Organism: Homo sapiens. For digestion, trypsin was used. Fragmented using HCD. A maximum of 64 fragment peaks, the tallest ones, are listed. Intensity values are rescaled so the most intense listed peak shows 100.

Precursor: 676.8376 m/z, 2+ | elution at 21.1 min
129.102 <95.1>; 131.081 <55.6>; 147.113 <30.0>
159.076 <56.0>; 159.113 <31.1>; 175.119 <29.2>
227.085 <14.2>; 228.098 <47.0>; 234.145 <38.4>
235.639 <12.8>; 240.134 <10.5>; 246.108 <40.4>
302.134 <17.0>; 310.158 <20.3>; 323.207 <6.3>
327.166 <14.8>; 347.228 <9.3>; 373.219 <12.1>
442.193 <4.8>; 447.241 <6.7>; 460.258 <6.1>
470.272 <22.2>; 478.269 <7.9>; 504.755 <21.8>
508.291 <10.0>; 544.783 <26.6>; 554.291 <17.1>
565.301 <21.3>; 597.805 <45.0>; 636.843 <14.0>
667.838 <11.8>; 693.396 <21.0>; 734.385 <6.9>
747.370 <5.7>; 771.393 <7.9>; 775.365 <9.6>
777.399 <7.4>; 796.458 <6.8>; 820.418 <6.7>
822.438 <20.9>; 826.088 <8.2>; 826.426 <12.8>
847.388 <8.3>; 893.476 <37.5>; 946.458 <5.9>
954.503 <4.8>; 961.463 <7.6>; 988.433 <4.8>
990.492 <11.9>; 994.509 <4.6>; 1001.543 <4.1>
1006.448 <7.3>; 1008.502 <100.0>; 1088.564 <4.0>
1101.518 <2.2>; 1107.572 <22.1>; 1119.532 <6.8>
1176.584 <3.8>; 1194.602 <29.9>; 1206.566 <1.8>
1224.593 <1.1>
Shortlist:
* SASVDAEKSMLSK, high, 99%
Modifications: none
Calculated monoisotopic mass: 1351.6653 Da
Precursor mass error: -3.5 ppm
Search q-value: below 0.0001
Precursor neutral mass: 1351.661 Da
Order not shown by the fragments: S1-A2
Explained peaks:
- 1008.502: y9+
- 129.102: y1-H2O+
- 159.076: b2+
- 131.081: a2+
- 228.098: b3-H2O+
- 597.805: y11++
- 246.108: b3+
- 234.145: y2+
- 893.476: y8+
- 147.113: y1+
- 1194.602: y11+
- 1107.572: y10+
- 504.755: y9++
- 565.301: y5+
- 693.396: y6+
- 822.438: y7+
- 554.291: y10++
- 302.134: internal SVD
- 327.166: b4-H2O+
- 990.492: y9-H2O+
- 667.838: p-H2O++
- 347.228: y3+
- 478.269: y4+
- 1006.448: b10+
- 1119.532: b11+
- 447.241: y8++
- 460.258: y4-H2O+
- 988.433: b10-H2O+
- 442.193: b5-H2O+
- 1176.584: y11-H2O+
- 1101.518: b11-H2O+
- 1206.566: b12+